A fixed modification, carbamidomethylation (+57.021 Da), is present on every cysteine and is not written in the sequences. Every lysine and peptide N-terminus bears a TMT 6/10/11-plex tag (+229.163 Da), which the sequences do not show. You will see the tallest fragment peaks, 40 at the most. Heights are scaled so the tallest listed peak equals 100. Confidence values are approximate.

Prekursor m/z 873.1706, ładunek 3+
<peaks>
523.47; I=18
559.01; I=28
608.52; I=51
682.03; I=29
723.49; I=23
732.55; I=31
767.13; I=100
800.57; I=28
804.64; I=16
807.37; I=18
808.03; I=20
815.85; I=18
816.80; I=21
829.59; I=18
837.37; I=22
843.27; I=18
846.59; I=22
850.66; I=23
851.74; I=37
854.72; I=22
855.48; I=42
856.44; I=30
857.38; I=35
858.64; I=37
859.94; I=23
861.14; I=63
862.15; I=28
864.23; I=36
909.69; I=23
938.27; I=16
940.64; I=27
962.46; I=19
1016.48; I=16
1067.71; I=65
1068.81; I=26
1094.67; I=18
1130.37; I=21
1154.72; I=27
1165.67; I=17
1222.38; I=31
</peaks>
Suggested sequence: GM[Oxidation]LTGVIAGAVFTSPAVGSILAAIR
Assignment confidence: fairly high, 90%
Competing matches: none
Modifications: oxidation on M2
Monoisotopic mass: 2616.4876 Da
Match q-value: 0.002
Protein match: Triokinase/FMN cyclase (TKFC, Q3LXA3)
Residues: 70-94
Taxon: Homo sapiens
Order not shown by the fragments: G1-V6, I7-V11, P15-A16, S19-L21
Assignments: [(608.52, "b11 2+"), (682.03, "b12 2+"), (723.49, "b13-H2O 2+"), (732.55, "b13 2+"), (767.13, "b14-H2O 2+"), (800.57, "y8"), (804.64, "b6"), (815.85, "y17 2+ or b15-H2O 2+"), (859.94, "b16 2+"), (909.69, "b17 2+"), (938.27, "b18 2+"), (1067.71, "y11"), (1068.81, "y11 isotope"), (1094.67, "b21 2+"), (1130.37, "b22 2+"), (1154.72, "y12"), (1165.67, "b23 2+"), (1222.38, "b24 2+")]

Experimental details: Derived from Homo sapiens. Digestion was done with trypsin. MS/MS on Orbitrap Fusion Lumos, fragmentation by CID. Fragment masses are of low resolution, good to about 0.5 m/z.